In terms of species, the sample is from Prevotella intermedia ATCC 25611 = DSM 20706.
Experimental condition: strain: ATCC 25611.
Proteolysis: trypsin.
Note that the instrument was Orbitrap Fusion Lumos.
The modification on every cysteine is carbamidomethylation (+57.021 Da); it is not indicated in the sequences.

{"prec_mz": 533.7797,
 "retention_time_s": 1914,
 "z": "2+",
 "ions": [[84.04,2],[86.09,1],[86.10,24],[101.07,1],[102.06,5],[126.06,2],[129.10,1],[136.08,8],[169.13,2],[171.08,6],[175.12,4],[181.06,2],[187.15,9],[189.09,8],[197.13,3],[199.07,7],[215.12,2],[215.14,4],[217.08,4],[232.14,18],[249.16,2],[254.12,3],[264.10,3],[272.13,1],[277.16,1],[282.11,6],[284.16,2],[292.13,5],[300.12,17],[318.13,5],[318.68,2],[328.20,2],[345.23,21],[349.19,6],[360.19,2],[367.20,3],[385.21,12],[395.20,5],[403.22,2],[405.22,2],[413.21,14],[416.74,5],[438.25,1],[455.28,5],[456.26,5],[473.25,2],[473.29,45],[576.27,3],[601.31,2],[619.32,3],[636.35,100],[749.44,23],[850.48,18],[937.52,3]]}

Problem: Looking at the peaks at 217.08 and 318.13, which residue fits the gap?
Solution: Gap 101.05: threonine (T), residue mass 101.05.

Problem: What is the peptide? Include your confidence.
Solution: ESTLYQIGR
P(correct): 99%

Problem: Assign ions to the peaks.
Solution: 84.04 [immonium E-H2O] | 86.10 [immonium L/I] | 101.07 [immonium Q] | 102.06 [a1] | 136.08 [immonium Y] | 175.12 [y1] | 187.15 [TL-CO internal] | 189.09 [a2] | 197.13 [TL-H2O internal] | 199.07 [b2-H2O] | 215.12 [y2-NH3] | 215.14 [TL internal] | 217.08 [b2] | 232.14 [y2] | 249.16 [LY-CO internal] | 277.16 [LY internal] | 292.13 [YQ internal] | 300.12 [b3-H2O] | 318.13 [b3] | 318.68 [y5^2+] | 328.20 [y3-NH3] | 345.23 [y3] | 405.22 [LYQ internal] | 413.21 [b4-H2O] | 416.74 [y7-H2O^2+] | 455.28 [y4-H2O] | 456.26 [y4-NH3] | 473.29 [y4] | 576.27 [b5-H2O] | 619.32 [y5-NH3] | 636.35 [y5] | 749.44 [y6] | 850.48 [y7] | 937.52 [y8]

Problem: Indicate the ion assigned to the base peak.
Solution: m/z 636.35 is labelled y5, which refers to the last 5 residues (YQIGR), charge 1+.

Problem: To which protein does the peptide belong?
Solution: DNA-binding response regulator (CLI71_02130, A0A0H5B153), residues 130 to 138 (not unique: other genes encoding it, 1).